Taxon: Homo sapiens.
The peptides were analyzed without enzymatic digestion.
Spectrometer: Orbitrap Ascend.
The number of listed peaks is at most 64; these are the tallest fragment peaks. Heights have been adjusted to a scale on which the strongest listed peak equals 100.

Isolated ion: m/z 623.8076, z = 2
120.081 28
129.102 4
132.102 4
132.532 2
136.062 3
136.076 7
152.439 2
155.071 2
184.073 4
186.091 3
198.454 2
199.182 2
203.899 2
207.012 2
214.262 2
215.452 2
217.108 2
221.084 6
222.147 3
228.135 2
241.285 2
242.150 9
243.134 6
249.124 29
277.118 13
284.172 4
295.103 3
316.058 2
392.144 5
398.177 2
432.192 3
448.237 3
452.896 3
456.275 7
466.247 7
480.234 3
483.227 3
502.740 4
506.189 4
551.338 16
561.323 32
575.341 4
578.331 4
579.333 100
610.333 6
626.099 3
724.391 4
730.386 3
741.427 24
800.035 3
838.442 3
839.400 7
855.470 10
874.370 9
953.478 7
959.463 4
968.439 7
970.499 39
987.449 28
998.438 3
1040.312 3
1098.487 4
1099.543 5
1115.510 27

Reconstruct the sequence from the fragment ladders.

Precursor (2+) at m/z 623.8076: neutral mass 1245.601 Da.

y fragments, read from the C-terminus, starting with one water and one proton (19.018):
y1 132.102: +113.084 = L/I
y(n) 741.427: +609.325 = a gap (residues unknown)
y(n) 855.470: +114.043 = N
y(n) 970.499: +115.029 = D
y(n) 1099.543: +129.044 = E
From: last y ion; to: whole peptide (MH+); difference: 147.06 = F

b-ion ladder, read starting at the N-terminus, from a single proton (1.007):
b2 277.118: +276.111 = maybe E + F; order not shown
b3 392.144: +115.026 = D
b4 506.189: +114.045 = N
b(n) 874.370: +368.181 = a gap (residues unknown)
b(n) 987.449: +113.079 = L/I
b(n) 1115.510: +128.061 = Q
The gap from the last b ion to the whole peptide (MH+, less water) is 113.09, which corresponds to L/I

So far the sequence reads FEDN[gap 368.181]LQL, with masses in place of the unread parts. L stands for leucine or isoleucine, which have the same mass.

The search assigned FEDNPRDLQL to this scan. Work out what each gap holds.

Gap 368.181 -> PRD (368.181)
Its calculated mass is 1245.599 Da, and the precursor gives 1245.601.

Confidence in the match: 0.99
Fragment annotation: Imm-F (120.081), y1 (132.102), y2-H2O (242.150), y2-NH3 (243.134), a2 (249.124), b2 (277.118), b3 (392.144), b4 (506.189), int(PRDLQ) (610.333), y6-NH3 (724.391), y6 (741.427), y7-NH3 (838.442), y7 (855.470), b7 (874.370), y8-NH3 (953.478), a8 (959.463), y8 (970.499), b8 (987.449), b9-NH3 (1098.487), y9 (1099.543), b9 (1115.510)